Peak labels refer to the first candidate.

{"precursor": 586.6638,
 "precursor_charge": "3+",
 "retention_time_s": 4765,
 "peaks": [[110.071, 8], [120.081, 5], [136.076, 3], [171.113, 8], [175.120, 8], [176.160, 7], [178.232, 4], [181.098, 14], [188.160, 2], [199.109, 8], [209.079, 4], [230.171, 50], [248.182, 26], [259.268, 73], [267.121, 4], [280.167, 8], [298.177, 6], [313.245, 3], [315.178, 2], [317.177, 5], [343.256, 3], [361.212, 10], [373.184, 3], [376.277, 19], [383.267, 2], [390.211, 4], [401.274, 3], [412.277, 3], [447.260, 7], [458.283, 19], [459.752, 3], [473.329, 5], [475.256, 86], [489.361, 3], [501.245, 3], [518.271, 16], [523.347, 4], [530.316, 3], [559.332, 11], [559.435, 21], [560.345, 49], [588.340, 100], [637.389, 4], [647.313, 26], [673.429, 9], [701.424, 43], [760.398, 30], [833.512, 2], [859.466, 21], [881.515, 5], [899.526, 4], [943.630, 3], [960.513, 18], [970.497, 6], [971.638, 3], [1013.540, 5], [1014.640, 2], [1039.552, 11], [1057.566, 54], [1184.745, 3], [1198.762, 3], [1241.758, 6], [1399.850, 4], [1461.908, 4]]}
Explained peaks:
175.120	y1 +R
390.211	y3 +TN
518.271	y4 +Q
647.313	y5 +E
760.398	y6 +I
859.466	y7 +V
960.513	y8 +T
1057.566	y9 +P
361.212	b1 +[+229.1629]-M
475.256	b2 +N
588.340	b3 +L
701.424	b4 +I
899.526	b6 +PT
373.184	y3-NH3
501.245	y4-NH3
1039.552	y9-H2O
881.515	b6-H2O
447.260	a2
560.345	a3
673.429	a4
171.113	int. PT-CO
181.098	int. PT-H2O
199.109	int. PT
280.167	int. PTV-H2O
298.177	int. PTV
230.171	intact tag
Assignment: [+229.1629]-MNLIPTVIEQTNR
Chance of being right: 99%
Other candidates: nothing close
Error: -0.7 ppm | Bonds covered: 11 of 12 | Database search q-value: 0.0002 | From protein: ATP-dependent Clp protease proteolytic subunit (clpP, P80244) | Position in protein: 1-13 | Observed mass: 1756.970 Da

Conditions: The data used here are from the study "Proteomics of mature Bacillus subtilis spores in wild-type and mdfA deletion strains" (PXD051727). The sample is from Bacillus subtilis PY79. Experimental condition: strain: PY79; material: mature spores; extract: high pH reversed-phase peptide fraction; fraction: 7. Digest: trypsin. Mass spectrometer used: Orbitrap Fusion.